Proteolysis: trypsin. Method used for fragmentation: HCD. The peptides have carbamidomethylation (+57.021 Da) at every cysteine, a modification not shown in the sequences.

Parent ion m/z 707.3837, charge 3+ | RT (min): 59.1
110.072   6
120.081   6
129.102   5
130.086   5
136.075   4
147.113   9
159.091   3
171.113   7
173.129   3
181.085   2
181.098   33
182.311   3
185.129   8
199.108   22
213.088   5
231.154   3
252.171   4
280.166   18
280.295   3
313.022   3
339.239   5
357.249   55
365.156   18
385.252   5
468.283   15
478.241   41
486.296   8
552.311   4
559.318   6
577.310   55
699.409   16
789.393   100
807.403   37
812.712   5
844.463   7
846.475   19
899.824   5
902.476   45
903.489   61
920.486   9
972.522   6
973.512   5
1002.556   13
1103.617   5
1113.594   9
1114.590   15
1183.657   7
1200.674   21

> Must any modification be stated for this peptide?
Yes, specifically acetylation on the N-terminus.

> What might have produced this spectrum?
#1 [+42.0106]-GHQLVETLPTVGFNVEPLK: near certain

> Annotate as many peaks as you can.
{"imm(H)": 110.072, "imm(F)": 120.081, "y1-18": 129.102, "y1-17": 130.086, "y1": 147.113, "PT-28 internal": 171.113, "PT-18 internal": 181.098, "PT internal": 199.108, "y3-18": 339.239, "y3": 357.249, "b3": 365.156, "y4-18": 468.283, "b4": 478.241, "y4": 486.296, "y10^2": 552.311, "b5": 577.310, "y6": 699.409, "b7-18": 789.393, "b7": 807.403, "y7": 846.475, "b8-18": 902.476, "y8": 903.489, "b8": 920.486, "y9": 1002.556, "y10": 1103.617, "y11-17": 1183.657, "y11": 1200.674}